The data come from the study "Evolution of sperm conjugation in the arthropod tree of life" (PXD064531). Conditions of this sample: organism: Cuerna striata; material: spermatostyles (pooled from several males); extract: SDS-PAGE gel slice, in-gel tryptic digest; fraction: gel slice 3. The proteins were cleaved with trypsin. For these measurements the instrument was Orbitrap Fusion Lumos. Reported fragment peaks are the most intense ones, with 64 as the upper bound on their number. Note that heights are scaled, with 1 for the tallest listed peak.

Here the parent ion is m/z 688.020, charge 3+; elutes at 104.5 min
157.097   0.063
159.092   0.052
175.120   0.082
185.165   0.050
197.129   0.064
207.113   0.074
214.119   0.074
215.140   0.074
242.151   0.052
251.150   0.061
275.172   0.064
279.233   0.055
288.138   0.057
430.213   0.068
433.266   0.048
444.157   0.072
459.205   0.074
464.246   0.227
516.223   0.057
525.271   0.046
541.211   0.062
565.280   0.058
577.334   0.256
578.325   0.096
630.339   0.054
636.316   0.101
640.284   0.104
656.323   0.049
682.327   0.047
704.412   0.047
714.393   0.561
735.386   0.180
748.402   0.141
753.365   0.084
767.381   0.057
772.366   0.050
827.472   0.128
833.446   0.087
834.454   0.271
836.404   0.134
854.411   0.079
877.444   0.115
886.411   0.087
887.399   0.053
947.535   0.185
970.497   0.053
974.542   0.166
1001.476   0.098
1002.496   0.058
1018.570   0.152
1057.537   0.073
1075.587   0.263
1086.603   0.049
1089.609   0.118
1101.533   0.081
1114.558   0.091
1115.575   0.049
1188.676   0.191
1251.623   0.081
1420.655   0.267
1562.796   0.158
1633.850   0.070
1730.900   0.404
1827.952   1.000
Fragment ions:
y16 1827.952
y6 714.393
y15 1730.900
y9 1075.587
y5 577.334
y4 464.246
y10 1188.676
y8 974.542
y13 1562.796
y7 827.472
y1 175.120
int(LT) 215.140
a2 207.113
int(PAC[+57.0215]D) 444.157
y14 1633.850
int(LT-18) 197.129
int(PPAC[+57.0215]D) 541.211
int(LH) 251.150
Leading candidate: YAPPAC[+57.0215]DVLTFLHLTTSR (prob. 0.99)
Molecular formula: C93H144N24O27S | Theoretical neutral mass: 2061.0353 Da | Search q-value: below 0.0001 | Protein match: CHK kinase-like domain-containing protein (g.23615, A0A1B6GDT0) | Measured neutral mass: 2061.038 Da | Order taken from the database: Y1-A2, C6-V8, T15-S17